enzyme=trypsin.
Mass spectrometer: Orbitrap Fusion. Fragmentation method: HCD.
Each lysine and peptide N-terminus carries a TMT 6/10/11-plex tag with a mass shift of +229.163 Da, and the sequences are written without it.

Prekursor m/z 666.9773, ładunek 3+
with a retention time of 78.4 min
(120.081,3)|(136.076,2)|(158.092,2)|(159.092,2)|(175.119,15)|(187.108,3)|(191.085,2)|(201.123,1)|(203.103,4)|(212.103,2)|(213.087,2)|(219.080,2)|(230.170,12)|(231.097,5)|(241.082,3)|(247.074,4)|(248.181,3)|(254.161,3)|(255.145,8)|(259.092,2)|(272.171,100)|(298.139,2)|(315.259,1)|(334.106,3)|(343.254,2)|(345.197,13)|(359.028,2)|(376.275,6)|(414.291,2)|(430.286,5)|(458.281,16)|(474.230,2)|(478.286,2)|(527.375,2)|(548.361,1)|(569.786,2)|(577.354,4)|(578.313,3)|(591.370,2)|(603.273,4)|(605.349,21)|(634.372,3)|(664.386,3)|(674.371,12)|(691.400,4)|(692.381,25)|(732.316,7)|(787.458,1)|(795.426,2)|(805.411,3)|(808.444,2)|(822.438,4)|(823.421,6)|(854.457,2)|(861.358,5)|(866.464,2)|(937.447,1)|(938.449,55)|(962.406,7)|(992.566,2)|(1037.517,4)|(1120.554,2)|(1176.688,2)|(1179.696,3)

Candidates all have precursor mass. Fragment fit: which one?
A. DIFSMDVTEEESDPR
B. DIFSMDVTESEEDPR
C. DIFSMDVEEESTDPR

A; DIFSMDVTEEESDPR. Matched b and y ions stand at 14 for A, 12 for B and 10 for C.

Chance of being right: 99%
Annotated peaks: 120.081: Imm-F, 158.092: y1-NH3, 175.119: y1, 191.085: int SM-CO, 201.123: int VT, 203.103: int TE-CO, 213.087: int DP, 219.080: int SM, 230.170: cleaved tag, 231.097: int TE, 241.082: int EE-H2O, 247.074: int MD, 254.161: y2-H2O, 255.145: y2-NH3, 259.092: int EE, 272.171: y2, 334.106: int SMD, 345.197: b1, 430.286: a2, 458.281: b2, 474.230: y4, 577.354: a3, 603.273: y5, 605.349: b3, 664.386: a4, 674.371: b4-H2O, 692.381: b4, 732.316: y6, 795.426: a5, 805.411: b5-H2O, 823.421: b5, 861.358: y7, 938.449: b6, 962.406: y8, 1037.517: b7, 1120.554: b8-H2O
Likely interfering peptide: GQYLMPNIGYGSNK, charge 3, m/z 667.36; its peaks: 376.275: y1, 578.313: b3, 634.372: y4, 691.400: b4, 822.438: b5, 854.457: y6